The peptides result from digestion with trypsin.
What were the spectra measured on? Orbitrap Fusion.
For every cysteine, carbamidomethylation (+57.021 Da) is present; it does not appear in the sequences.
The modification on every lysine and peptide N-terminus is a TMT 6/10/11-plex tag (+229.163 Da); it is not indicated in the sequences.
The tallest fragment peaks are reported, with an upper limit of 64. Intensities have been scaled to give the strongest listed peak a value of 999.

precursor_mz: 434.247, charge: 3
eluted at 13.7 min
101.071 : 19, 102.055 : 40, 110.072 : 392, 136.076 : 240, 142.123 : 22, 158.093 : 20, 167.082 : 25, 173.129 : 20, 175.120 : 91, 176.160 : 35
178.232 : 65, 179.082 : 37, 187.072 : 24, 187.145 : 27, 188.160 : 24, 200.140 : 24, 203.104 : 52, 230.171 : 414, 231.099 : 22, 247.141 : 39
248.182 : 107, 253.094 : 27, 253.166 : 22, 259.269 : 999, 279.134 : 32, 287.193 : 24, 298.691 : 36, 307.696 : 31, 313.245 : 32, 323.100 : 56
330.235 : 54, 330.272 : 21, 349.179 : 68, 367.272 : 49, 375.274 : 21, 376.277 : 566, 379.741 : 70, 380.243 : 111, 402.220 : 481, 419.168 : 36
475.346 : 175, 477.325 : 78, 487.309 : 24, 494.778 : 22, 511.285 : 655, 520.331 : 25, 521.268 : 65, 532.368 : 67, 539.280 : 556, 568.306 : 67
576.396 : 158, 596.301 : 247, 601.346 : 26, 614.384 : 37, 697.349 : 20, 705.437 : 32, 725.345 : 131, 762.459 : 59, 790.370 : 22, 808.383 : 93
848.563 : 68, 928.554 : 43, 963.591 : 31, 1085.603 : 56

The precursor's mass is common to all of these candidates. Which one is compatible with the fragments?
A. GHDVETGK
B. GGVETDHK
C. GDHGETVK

Pick C, GDHGETVK. The matched b and y ions number 4 for A, 2 for B and 10 for C.

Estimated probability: 0.99
What each peak is: imm. E 102.055, imm. H 110.072, internal-GE 187.072, internal-ET-28 203.104, tag ion 230.171, internal-ET 231.099, internal-DH 253.094, b1 287.193, y1 376.277, b2 402.220, y2 475.346, a3 511.285, b3-18 521.268, b3 539.280, a4 568.306, y3 576.396, b4 596.301, a5 697.349, y4 705.437, b5 725.345, y5 762.459, b6-18 808.383